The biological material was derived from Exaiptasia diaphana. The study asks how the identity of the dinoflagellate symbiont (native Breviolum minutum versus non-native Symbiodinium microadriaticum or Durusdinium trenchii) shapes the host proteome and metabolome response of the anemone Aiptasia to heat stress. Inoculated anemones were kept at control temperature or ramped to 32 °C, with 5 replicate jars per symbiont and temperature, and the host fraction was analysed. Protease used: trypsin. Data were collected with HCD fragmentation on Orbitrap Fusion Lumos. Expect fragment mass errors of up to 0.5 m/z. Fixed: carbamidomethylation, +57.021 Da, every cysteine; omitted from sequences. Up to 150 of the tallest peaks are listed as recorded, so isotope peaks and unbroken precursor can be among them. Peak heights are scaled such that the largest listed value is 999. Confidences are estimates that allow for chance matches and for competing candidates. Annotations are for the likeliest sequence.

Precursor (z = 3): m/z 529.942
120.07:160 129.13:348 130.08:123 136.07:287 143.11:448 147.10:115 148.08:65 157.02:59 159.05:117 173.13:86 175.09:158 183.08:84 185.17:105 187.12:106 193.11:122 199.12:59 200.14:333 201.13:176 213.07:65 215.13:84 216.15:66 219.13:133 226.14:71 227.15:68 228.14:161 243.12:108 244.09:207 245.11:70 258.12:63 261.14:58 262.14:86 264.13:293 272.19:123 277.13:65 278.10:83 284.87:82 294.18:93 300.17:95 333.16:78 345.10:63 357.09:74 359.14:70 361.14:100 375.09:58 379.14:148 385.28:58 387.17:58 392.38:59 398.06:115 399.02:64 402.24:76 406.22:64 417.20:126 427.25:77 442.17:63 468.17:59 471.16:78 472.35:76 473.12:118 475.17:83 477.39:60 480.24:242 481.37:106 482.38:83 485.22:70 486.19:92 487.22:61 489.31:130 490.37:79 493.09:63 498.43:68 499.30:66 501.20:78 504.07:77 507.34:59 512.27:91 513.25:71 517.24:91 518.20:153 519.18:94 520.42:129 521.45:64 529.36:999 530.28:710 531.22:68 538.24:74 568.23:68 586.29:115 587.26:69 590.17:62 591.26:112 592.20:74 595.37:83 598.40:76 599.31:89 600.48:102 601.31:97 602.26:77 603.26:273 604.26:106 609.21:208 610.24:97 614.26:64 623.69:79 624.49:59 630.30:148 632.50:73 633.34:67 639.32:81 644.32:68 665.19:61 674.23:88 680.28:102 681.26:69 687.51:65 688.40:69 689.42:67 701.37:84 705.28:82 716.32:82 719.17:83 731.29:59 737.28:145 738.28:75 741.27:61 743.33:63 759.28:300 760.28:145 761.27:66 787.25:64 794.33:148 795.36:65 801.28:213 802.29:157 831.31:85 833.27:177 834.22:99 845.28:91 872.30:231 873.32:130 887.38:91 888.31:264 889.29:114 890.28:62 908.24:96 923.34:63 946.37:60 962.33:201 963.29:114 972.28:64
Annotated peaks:
m/z 175.09: y1
m/z 262.14: y2
m/z 361.14: y3
m/z 489.31: y4
m/z 603.26: y5
m/z 716.32: y6
m/z 787.25: y7
m/z 357.09: b3
m/z 486.19: b4
m/z 599.31: b5
m/z 801.28: b7
m/z 872.30: b8
m/z 614.26: b11^2
m/z 258.12: a2
m/z 604.26: y5 isotope
m/z 873.32: b8 isotope
Peptide: ERAELSDALNQVSR
Est. probability: 99%
Modified residues: none
Formula: C64H110N22O25
Matched intensity: 11%
Bond coverage: 10 of 13
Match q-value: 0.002
Taxon: Exaiptasia diaphana
Order not shown by the fragments: E1-A3, S6-D7